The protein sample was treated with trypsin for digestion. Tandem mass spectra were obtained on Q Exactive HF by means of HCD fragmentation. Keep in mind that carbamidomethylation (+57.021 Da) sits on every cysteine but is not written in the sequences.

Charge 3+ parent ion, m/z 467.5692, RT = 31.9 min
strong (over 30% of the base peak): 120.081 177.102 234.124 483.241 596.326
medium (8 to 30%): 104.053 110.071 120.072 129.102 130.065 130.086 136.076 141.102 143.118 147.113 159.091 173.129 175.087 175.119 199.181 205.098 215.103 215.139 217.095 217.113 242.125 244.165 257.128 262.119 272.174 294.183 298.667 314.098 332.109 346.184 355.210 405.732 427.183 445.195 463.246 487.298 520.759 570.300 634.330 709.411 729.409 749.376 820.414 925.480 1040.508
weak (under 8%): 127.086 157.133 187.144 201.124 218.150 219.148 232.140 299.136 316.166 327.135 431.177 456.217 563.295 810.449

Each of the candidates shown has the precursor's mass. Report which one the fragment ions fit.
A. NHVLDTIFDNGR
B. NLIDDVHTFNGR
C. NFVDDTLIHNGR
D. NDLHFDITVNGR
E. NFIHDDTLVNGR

C - NFVDDTLIHNGR. The b and y ion matches total 3 for A, 3 for B, 15 for C, 3 for D and 5 for E.

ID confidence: almost certain, 99%
Fragment matches: 110.07 is immonium H, 120.08 is immonium F, 175.12 is y1, 187.14 is internal-TL-CO, 215.10 is internal-VD, 215.14 is internal-TL, 232.14 is y2, 234.12 is a2, 242.13 is y4 2+, 262.12 is b2, 298.67 is y5 2+, 314.10 is internal-DDT-H2O, 332.11 is internal-DDT, 346.18 is y3, 355.21 is y6 2+, 405.73 is y7 2+, 431.18 is internal-VDDT, 445.20 is internal-DDTL, 463.25 is y8 2+, 483.24 is y4, 520.76 is y9 2+, 596.33 is y5, 709.41 is y6, 925.48 is y8, 1040.51 is y9